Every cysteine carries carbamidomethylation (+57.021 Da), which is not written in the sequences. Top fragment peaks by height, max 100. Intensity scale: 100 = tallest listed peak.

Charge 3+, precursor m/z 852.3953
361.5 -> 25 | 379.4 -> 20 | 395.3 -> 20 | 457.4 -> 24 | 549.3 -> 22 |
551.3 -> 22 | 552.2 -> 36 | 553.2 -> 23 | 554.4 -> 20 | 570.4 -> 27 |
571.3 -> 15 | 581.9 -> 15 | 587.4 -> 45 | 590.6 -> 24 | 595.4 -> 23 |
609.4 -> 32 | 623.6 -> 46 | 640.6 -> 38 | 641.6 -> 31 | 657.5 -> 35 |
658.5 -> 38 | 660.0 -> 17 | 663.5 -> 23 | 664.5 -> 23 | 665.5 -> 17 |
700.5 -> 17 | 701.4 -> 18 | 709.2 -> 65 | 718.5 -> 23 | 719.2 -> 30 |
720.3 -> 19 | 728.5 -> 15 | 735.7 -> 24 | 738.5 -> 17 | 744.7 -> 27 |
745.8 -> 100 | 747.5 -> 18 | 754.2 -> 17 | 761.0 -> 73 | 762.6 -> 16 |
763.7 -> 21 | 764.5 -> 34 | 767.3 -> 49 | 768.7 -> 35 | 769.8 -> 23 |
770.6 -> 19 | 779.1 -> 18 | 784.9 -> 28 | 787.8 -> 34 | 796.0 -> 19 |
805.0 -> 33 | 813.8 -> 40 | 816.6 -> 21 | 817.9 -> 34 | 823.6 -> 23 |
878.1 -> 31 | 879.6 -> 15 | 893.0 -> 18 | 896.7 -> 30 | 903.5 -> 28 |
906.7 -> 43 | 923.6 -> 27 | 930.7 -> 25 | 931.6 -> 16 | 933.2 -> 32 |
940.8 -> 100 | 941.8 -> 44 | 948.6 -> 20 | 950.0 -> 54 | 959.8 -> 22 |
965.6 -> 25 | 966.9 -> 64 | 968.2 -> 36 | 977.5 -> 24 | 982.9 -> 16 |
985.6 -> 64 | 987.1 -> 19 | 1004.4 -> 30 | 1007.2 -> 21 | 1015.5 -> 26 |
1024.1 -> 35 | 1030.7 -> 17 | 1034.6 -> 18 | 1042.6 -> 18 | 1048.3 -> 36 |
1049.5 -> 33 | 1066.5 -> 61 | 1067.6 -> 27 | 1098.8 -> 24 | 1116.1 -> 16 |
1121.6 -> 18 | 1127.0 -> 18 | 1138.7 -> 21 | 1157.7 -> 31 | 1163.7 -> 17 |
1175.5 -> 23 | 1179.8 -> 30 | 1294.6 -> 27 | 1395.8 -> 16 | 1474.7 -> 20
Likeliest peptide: SSANNLASGQSSASNLTNSTNSTWR [0.99]
Molecular formula: C101H163N35O43; Calculated monoisotopic mass: 2554.1644 Da; Backbone bonds with an ion: 11 of 24; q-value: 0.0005; Stretches of unproven order: S1-L6, S8-Q10, S11-A13, S14-N15, N18-S19, S22-T23, W24-R25
Assignments: 361.5 (y2), 549.3 (y4), 570.4 (b6-NH3), 587.4 (b6), 590.6 (y10(2+)), 658.5 (b7), 663.5 (y5), 728.5 (b8-NH3), 745.8 (b16(2+)), 764.5 (y6), 796.0 (b17(2+)), 813.8 (y15(2+)), 896.7 (b19(2+)), 930.7 (b10), 931.6 (b10+i), 965.6 (y8), 1004.4 (b21(2+)), 1066.5 (y9), 1067.6 (y9+i), 1175.5 (b13), 1179.8 (y10)

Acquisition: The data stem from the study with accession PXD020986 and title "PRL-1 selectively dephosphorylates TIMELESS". The origin of the sample is Drosophila melanogaster. Conditions of this sample: strain: S2; material: cells, immunoprecipitated gel band. The proteins had been digested by trypsin. Mass spectrometer: LTQ Orbitrap Elite. Fragmentation method: CID. MS2 resolution: low (0.5 m/z tolerance).